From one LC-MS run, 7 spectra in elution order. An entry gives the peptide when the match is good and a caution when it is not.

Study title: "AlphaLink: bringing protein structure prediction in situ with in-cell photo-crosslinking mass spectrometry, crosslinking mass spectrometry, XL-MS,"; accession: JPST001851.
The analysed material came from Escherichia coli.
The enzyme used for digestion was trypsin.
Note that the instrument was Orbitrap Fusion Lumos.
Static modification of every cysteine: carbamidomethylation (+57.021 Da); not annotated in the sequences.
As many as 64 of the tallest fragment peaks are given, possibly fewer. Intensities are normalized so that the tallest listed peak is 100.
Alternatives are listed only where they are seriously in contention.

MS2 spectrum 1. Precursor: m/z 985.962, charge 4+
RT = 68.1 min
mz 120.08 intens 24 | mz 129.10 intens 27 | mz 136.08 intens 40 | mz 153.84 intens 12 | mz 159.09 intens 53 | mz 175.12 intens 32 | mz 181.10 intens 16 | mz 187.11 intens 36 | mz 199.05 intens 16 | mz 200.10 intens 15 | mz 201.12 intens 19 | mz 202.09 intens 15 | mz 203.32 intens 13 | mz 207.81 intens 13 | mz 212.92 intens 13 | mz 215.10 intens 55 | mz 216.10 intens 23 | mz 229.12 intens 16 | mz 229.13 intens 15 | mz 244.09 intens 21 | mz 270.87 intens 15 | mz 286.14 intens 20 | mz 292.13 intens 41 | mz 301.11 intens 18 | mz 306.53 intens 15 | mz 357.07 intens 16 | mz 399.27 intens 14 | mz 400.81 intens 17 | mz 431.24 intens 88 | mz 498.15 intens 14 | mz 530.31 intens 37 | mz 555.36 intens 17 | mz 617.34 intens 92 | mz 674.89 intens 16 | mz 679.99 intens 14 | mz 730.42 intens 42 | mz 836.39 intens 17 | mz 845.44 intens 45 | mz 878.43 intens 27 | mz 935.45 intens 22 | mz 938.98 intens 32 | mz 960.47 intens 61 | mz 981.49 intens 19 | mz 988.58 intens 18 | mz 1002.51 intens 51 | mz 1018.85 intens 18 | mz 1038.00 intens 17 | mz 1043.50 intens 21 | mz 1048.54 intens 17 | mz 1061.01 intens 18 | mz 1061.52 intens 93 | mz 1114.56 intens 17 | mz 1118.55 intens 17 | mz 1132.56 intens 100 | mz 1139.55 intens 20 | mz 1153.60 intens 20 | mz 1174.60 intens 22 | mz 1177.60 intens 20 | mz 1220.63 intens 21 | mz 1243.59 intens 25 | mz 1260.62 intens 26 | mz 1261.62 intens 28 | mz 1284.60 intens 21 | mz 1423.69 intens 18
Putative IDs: {"DVAQDGSSSLPYTPEHAFTLWSQYQATDDISVGAGAR": 0.90}
Intensity explained: 62% | Backbone bonds with an ion: 13 of 36 | Stretches of unproven order: D1-V2, Q4-Q23, G33-A36
Ions assigned: 120.08 = immonium F; 136.08 = immonium Y; 159.09 = immonium W; 175.12 = y1; 187.11 = a2; 200.10 = int. AQ; 201.12 = int. SL; 215.10 = b2; 216.10 = int. SQ; 229.12 = int. DI; 229.13 = y2-NH3; 244.09 = int. QD; 286.14 = b3; 292.13 = int. QY; 301.11 = int. QDG; 431.24 = y5; 530.31 = y6; 617.34 = y7; 730.42 = y8; 845.44 = y9; 960.47 = y10; 1061.52 = y11; 1114.56 = y12-H2O; 1132.56 = y12; 1243.59 = y13-NH3; 1260.62 = y13; 1261.62 = y13 isotope; 1423.69 = y14

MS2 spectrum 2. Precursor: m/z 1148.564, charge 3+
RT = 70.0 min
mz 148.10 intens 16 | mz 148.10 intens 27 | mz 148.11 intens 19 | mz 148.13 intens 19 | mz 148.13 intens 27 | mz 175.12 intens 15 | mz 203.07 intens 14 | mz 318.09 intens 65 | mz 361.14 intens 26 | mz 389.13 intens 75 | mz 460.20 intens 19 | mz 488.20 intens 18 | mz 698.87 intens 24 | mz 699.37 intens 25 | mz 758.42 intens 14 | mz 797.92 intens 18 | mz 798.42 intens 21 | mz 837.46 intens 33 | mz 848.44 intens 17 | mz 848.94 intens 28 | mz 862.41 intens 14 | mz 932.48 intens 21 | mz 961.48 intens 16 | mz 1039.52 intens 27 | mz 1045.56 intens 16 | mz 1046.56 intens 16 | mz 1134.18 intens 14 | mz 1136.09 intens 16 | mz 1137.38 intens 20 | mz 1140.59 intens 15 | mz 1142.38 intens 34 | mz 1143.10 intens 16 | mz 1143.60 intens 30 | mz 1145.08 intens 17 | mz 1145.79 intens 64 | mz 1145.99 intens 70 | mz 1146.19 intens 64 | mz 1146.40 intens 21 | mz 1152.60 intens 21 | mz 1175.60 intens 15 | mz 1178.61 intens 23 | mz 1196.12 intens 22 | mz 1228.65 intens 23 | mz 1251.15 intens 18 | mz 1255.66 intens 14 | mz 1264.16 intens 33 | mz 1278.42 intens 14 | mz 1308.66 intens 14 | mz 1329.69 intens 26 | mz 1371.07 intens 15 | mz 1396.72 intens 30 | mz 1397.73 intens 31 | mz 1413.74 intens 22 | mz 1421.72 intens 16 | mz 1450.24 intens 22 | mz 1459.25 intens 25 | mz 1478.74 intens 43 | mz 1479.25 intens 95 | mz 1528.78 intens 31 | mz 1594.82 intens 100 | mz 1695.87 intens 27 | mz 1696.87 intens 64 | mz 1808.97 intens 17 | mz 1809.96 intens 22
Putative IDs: {"SDDAVGGNAMAVASLEFITPTPFISDKYANSVR": 0.99}
Intensity explained: 51% | Backbone bonds with an ion: 16 of 32 | Stretches of unproven order: S1-D2, N8-V12, S14-F17, P20-T21, P22-F23, S25-D26, K27-V32
Ions assigned: 175.12 = y1; 203.07 = b2; 318.09 = b3; 361.14 = a4; 389.13 = b4; 460.20 = a5; 488.20 = b5; 698.87 = y12++; 699.37 = y12++ isotope; 797.92 = y14++; 798.42 = y14++ isotope; 837.46 = y7; 848.44 = y15++; 848.94 = y15++ isotope; 1039.52 = y9; 1143.10 = y20++; 1143.60 = y20++ isotope; 1152.60 = y10; 1178.61 = y21++; 1396.72 = y12; 1397.73 = y12 isotope; 1421.72 = y26++; 1450.24 = y27++; 1478.74 = y28++; 1479.25 = y28++ isotope; 1594.82 = y14; 1695.87 = y15; 1808.97 = y16; 1809.96 = y16 isotope

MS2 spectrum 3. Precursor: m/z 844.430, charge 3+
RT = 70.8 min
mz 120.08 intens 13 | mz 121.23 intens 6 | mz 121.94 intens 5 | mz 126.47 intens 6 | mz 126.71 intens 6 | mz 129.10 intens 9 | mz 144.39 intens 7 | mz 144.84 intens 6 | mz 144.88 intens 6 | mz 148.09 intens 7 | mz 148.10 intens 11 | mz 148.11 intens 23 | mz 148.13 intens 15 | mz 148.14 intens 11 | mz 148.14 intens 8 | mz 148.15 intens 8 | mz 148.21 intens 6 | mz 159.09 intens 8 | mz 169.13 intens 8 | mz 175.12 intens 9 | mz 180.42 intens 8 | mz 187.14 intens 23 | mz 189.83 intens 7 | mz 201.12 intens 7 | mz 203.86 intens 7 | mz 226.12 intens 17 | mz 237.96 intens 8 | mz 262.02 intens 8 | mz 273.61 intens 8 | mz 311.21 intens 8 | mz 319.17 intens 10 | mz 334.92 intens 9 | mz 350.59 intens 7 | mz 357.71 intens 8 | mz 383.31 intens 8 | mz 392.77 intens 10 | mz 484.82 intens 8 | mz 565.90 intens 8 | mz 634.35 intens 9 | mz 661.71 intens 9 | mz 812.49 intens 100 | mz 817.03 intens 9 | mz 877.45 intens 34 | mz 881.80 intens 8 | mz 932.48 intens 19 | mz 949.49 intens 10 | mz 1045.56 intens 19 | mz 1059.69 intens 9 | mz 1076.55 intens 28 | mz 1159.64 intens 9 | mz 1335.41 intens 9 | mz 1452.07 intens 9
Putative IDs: {"GAINWDLM(+15.99)PQISIGAAGWTTLGSR": 0.60, "another sequence or form": 0.40}
Ions assigned: 159.09 = immonium W; 175.12 = y1; 319.17 = y3; 634.35 = y6; 877.45 = y8; 1076.55 = y11

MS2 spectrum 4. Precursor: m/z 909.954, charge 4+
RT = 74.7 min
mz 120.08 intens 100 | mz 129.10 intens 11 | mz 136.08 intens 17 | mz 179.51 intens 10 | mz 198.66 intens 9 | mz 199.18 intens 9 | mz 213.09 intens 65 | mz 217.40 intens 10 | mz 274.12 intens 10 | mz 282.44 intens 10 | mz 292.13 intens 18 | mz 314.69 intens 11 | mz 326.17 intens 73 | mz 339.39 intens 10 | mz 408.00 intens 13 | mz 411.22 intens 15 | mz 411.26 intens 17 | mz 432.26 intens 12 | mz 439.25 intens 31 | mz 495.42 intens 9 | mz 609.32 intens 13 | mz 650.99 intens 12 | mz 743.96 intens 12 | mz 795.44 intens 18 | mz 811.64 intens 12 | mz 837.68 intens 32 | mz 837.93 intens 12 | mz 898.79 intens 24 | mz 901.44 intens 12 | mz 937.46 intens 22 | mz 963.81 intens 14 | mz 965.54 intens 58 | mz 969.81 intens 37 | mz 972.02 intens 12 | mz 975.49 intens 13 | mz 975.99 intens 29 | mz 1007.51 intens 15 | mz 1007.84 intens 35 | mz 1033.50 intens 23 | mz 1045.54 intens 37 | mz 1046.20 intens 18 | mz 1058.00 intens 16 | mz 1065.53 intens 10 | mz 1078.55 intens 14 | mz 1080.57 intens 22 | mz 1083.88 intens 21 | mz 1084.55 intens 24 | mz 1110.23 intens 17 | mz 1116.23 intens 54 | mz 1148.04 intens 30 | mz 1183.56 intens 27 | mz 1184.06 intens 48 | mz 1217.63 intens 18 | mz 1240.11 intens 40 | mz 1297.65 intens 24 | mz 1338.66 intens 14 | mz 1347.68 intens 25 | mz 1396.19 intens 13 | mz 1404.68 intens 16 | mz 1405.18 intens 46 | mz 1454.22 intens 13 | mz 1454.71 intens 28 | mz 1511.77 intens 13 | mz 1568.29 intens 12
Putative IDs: {"SGFPDLLVDTLLATEDRHFYEHDGISLYSIGR": 0.90}
Intensity explained: 53% | Backbone bonds with an ion: 13 of 31 | Stretches of unproven order: S1-F3, P4-L6, D9-L11, T14-D16, R17-E21, G24-I25, S26-Y28, S29-R32
Ions assigned: 120.08 = immonium F; 136.08 = immonium Y; 274.12 = b3-H2O; 292.13 = b3; 326.17 = int. PDL; 432.26 = y4; 439.25 = int. PDLL; 609.32 = y11++; 795.44 = y7; 965.54 = y9; 969.81 = y25+++; 975.49 = y16++; 975.99 = y16++ isotope; 1007.51 = y26+++; 1007.84 = y26+++ isotope; 1080.57 = y10; 1148.04 = y19++; 1183.56 = y20++; 1184.06 = y20++ isotope; 1217.63 = y11; 1240.11 = y21++; 1338.66 = y23-NH3++; 1404.68 = y24++; 1405.18 = y24++ isotope; 1454.22 = y25++; 1454.71 = y25++ isotope

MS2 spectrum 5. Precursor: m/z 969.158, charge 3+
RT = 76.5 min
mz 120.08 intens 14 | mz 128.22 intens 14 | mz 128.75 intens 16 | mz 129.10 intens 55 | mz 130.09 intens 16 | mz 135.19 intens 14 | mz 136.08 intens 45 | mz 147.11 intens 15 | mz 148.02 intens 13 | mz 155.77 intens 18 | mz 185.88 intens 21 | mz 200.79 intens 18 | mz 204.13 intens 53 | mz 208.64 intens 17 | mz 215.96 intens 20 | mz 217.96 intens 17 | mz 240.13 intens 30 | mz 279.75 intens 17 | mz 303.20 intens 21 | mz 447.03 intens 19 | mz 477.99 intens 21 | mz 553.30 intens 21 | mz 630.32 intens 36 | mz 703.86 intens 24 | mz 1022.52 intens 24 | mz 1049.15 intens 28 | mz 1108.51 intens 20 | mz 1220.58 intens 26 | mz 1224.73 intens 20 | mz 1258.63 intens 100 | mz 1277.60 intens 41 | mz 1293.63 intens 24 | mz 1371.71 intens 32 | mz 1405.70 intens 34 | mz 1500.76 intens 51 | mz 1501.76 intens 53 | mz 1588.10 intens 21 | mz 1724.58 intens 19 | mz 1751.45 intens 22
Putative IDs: {"VGESLDRTTIADIEKGLEDFYYSVGK": 0.90}
Intensity explained: 56% | Backbone bonds with an ion: 9 of 25 | Stretches of unproven order: V1-D12, L17-Y21, Y22-S23
Ions assigned: 120.08 = immonium F; 129.10 = a2; 130.09 = y1-NH3; 136.08 = immonium Y; 147.11 = y1; 204.13 = y2; 303.20 = y3; 553.30 = y5; 1220.58 = y10; 1258.63 = b12; 1277.60 = y11; 1293.63 = b23-NH3++; 1371.71 = b13; 1405.70 = y12; 1500.76 = b14; 1501.76 = b14 isotope

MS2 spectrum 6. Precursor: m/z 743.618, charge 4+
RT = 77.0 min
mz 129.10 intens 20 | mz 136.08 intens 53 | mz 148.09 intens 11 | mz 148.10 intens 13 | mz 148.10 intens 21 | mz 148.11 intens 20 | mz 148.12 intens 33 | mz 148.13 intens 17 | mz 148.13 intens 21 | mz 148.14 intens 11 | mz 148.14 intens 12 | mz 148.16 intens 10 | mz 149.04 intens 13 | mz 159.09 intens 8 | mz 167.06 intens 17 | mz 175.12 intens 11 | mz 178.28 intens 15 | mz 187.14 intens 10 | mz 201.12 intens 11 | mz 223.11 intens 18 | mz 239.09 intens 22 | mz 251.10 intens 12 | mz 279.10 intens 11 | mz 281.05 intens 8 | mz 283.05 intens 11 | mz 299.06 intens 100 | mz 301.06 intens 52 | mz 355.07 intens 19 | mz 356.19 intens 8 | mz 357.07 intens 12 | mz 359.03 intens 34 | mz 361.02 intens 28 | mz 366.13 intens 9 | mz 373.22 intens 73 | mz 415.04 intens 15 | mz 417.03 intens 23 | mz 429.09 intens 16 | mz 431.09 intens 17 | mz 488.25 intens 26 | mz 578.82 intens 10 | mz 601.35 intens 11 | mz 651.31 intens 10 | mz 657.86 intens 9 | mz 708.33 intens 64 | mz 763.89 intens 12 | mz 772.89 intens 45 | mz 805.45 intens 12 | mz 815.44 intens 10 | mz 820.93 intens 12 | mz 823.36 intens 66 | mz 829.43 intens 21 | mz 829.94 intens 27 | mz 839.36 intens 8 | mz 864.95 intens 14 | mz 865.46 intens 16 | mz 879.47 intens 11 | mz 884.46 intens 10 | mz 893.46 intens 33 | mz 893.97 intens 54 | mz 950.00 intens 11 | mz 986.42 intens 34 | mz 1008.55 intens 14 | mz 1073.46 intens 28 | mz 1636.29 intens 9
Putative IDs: {"KYSLAELIHTWSDLAGLSYDGYDPTR": 0.99}
Intensity explained: 51% | Backbone bonds with an ion: 14 of 25 | Stretches of unproven order: K1-L7, I8-T10, W11-D13, P24-T25
Ions assigned: 136.08 = immonium Y; 159.09 = immonium W; 175.12 = y1; 201.12 = int. SL; 223.11 = int. YS-CO; 251.10 = int. YS; 279.10 = int. YD; 356.19 = y3-NH3; 366.13 = int. SYD; 373.22 = y3; 488.25 = y4; 578.82 = b10++; 651.31 = y5; 708.33 = y6; 763.89 = b13-H2O++; 772.89 = b13++; 805.45 = b7; 823.36 = y7; 829.43 = b14++; 829.94 = b14++ isotope; 864.95 = b15++; 865.46 = b15++ isotope; 884.46 = b16-H2O++; 893.46 = b16++; 893.97 = b16++ isotope; 950.00 = b17++; 986.42 = y8; 1073.46 = y9

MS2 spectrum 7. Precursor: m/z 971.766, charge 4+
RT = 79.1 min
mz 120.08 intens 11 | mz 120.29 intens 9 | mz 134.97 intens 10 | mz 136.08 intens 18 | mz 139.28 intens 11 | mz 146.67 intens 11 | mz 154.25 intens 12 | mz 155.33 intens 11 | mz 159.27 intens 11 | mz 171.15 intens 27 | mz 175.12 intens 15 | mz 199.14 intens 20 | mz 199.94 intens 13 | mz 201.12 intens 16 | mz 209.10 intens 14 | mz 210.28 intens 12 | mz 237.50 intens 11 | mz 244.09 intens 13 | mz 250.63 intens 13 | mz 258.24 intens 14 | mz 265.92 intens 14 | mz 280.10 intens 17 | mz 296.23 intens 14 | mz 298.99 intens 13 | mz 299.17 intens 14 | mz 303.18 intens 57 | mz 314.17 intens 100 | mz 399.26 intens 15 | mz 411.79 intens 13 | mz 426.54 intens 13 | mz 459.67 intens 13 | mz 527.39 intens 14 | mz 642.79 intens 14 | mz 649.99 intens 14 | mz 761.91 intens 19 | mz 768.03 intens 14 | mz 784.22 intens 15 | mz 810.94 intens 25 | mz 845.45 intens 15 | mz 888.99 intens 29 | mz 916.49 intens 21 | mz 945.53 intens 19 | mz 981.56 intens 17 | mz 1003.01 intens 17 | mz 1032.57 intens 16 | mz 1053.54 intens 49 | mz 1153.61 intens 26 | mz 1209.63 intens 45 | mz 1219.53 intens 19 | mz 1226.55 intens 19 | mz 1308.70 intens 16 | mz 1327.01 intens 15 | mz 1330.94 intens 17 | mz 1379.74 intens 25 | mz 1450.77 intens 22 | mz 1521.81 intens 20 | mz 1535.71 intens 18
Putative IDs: {"VVDIPQMGTHSTADTVGLTALGVVAAAVGVHAVASAVDQR": 0.90}
Intensity explained: 54% | Backbone bonds with an ion: 15 of 39 | Stretches of unproven order: I4-A20, G22-V23, G29-V30, V33-D38
Ions assigned: 171.15 = a2; 175.12 = y1; 199.14 = b2; 201.12 = int. TV; 209.10 = int. HA; 244.09 = int. DQ; 299.17 = int. AAVG; 303.18 = y2; 314.17 = b3; 399.26 = int. LTAL; 810.94 = y17++; 845.45 = y8; 888.99 = y19++; 916.49 = y9; 945.53 = y20++; 1053.54 = y10; 1209.63 = y12; 1308.70 = y13; 1379.74 = y14; 1450.77 = y15; 1521.81 = y16; 1535.71 = b15-H2O